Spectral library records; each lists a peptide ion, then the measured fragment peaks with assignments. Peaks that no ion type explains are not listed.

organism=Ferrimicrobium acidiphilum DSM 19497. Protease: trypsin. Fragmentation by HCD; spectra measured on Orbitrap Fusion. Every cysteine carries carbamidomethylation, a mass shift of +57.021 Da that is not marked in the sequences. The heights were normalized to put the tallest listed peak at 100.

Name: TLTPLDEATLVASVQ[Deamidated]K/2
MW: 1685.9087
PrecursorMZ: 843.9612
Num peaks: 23
183.149 6 internal PL-28
187.144 17 a2
211.145 5 internal PL
215.139 34 b2
316.187 19 b3
462.255 8 y4
526.252 7 internal PLDEA
533.292 12 y5
632.363 11 y6
677.368 6 y13-18(2+)
686.375 79 y13(2+)
686.877 100 y13(2+) 13C
727.900 11 y14-18(2+)
736.897 43 y14(2+)
834.955 16 precursor-18(2+)
835.457 25 precursor-17(2+)
846.490 15 y8
917.535 11 y9
1046.568 11 y10
1161.606 33 y11
1274.681 12 y12
1371.742 74 y13
1472.784 15 y14
Probability: 95%

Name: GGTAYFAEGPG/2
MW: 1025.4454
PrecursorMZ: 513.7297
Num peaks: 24
102.055 3 Imm-E
120.081 5 Imm-F
136.075 9 Imm-Y
155.081 15 y2-18
173.092 100 y2
198.087 14 b3-18
216.098 14 b3
219.114 10 internal FA
230.114 82 y3
269.125 28 b4-18
287.137 13 b4
341.147 11 y4-18
348.154 7 internal FAE
359.157 16 y4
405.180 15 internal FAEG
412.187 11 y5-18
422.205 15 a5
430.194 37 y5
432.189 13 b5-18
450.203 10 b5
577.264 29 y6
579.263 16 b6-18
650.293 11 b7-18
836.360 11 b9-18
Probability: 99%

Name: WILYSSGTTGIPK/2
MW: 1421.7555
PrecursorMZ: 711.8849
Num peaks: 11
147.113 5 y1
159.092 13 Imm-W
244.166 23 y2
272.176 100 a2
300.171 53 b2
413.257 15 b3
760.416 17 y8
847.457 45 y9
1010.519 62 y10
1123.603 98 y11
1236.681 10 y12
Probability: 99%